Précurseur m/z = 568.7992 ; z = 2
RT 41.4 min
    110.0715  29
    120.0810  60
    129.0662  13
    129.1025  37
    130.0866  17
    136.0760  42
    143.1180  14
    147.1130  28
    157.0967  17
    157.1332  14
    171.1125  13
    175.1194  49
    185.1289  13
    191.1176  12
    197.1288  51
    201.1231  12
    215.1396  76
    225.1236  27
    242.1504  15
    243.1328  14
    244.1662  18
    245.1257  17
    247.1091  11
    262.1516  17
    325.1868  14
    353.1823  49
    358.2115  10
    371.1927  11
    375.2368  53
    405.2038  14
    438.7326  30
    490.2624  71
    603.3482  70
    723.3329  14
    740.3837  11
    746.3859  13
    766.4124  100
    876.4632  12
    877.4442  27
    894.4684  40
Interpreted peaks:
175.1194	y1 +R
262.1516	y2 +S
375.2368	y3 +L
490.2624	y4 +D
603.3482	y5 +I
766.4124	y6 +Y
894.4684	y7 +Q
243.1328	b2 +EL
371.1927	b3 +Q
245.1257	y2-NH3
358.2115	y3-NH3
876.4632	y7-H2O
877.4442	y7-NH3
438.7326	y7-H2O 2+
225.1236	b2-H2O
353.1823	b3-H2O
215.1396	a2
201.1231	internal LS
242.1504	internal LQ
136.0760	imm. Y
Candidate: ELQYIDLSR
P(correct): 0.99
Backbone bonds with an ion: 7 of 8; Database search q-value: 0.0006; Observed mass: 1135.584 Da

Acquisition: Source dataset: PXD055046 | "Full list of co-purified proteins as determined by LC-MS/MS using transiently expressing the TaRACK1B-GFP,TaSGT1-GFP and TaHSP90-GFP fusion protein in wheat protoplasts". The sample was sourced from Triticum aestivum. Protoplasts harvested 16 h after transfection, lysed, immunoprecipitated on beads, glycine elution; SDS lysis, overnight trypsin digestion, C18 desalting; nanoLC (Easy nLC) Q Exactive LC-MS/MS, data-dependent acquisition. The protease used was trypsin. The spectra were recorded with HCD fragmentation.